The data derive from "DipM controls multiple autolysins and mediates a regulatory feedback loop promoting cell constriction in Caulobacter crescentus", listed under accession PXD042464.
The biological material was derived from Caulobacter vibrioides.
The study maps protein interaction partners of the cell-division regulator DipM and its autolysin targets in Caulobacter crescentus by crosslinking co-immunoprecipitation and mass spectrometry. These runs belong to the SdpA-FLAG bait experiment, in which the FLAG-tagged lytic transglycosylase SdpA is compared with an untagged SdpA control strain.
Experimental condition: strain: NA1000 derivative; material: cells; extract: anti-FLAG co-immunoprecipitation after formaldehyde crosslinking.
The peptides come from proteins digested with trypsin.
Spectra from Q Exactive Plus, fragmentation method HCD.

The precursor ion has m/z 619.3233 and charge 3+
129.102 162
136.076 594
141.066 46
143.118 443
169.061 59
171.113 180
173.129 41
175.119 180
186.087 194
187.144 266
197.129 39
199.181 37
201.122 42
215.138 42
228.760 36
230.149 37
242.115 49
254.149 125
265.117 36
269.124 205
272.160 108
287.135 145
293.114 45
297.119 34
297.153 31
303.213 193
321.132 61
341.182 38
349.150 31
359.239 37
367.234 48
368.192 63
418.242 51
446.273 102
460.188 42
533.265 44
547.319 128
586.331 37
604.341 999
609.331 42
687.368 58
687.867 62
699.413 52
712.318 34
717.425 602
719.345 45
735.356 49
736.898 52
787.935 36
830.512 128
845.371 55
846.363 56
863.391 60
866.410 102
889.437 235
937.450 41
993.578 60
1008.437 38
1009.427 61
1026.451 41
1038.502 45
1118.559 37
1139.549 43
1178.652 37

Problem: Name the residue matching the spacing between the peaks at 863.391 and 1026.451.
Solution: The step is 163.060; tyrosine (Y) has residue mass 163.063 and matches it.

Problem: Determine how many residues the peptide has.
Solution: Residue count: 17.

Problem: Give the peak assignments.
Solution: 175.12 = y1+; 359.24 = y3+; 446.27 = y4+; 547.32 = y5+; 604.34 = y6+; 717.43 = y7+; 830.51 = y8+; 993.58 = y9+; 1178.65 = y11+; 186.09 = b2+; 287.14 = b3+; 863.39 = b8+; 1026.45 = b9+; 586.33 = y6-H2O+; 699.41 = y7-H2O+; 169.06 = b2-NH3+; 269.12 = b3-H2O+; 368.19 = b4-H2O+; 845.37 = b8-H2O+; 846.36 = b8-NH3+; 1008.44 = b9-H2O+; 1009.43 = b9-NH3+; 143.12 = LG-CO internal; 171.11 = LG internal; 173.13 = TV-CO internal; 201.12 = TV internal; 254.15 = LGT-H2O internal; 265.12 = YE-CO internal; 272.16 = LGT internal; 293.11 = YE internal; 349.15 = GQY internal; 136.08 = immonium Y

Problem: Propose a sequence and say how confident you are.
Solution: ANTVYEGQYLLGTSIAR (prob. 99%)

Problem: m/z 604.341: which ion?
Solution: m/z 604.341 is y6+: the last 6 residues (GTSIAR), charge 1+.

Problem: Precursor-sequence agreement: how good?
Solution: The theoretical value, m/z 619.3231, yields a relative error of +0.3 ppm.

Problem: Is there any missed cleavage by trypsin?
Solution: Zero.